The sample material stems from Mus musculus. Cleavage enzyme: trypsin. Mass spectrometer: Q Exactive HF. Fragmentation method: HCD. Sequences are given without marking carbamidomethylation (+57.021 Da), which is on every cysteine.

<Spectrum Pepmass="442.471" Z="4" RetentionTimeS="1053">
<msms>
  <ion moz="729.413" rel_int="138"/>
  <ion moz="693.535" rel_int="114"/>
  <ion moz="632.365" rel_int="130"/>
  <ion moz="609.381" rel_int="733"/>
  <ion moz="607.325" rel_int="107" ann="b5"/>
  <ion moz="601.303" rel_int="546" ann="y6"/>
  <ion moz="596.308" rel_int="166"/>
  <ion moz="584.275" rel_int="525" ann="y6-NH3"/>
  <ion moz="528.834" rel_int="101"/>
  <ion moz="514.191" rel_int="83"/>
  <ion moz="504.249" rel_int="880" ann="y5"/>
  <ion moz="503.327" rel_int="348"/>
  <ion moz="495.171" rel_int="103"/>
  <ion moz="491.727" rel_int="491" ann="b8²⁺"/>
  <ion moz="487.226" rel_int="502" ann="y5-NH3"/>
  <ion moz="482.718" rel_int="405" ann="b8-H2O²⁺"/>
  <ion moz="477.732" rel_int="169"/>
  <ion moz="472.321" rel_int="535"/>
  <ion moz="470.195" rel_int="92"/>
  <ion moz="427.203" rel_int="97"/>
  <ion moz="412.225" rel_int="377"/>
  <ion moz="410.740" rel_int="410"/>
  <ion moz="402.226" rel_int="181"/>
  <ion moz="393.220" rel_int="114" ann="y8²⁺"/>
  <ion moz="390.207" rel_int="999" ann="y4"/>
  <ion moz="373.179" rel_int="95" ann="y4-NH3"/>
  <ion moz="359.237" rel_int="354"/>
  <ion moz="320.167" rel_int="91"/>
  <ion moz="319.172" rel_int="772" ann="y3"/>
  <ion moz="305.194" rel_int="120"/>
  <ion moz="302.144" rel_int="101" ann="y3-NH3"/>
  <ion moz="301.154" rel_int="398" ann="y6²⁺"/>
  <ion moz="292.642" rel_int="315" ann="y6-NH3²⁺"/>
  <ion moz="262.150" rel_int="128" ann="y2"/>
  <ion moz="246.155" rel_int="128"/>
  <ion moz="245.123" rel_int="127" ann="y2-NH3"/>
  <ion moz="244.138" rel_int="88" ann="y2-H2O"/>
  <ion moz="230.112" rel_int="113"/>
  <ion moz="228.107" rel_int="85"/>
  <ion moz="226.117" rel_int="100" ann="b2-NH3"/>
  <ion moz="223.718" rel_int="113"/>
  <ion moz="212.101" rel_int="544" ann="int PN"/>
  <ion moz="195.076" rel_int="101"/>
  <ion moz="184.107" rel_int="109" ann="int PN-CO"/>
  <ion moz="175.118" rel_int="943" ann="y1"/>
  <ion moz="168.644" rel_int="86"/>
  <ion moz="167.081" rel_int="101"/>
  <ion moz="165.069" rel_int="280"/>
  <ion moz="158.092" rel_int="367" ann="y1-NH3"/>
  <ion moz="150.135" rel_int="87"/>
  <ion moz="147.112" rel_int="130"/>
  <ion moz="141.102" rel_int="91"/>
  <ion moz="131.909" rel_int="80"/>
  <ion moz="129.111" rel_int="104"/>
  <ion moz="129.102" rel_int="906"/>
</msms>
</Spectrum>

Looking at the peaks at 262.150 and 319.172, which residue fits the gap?
The residue matching the gap of 57.022 is glycine (G), residue mass 57.021.

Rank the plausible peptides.
KNNIHCNTIAPNAGSR - near certain, 99%

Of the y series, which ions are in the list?
y1, y2, y3, y4, y5, y6 and y8.

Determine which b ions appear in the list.
b5 and b8.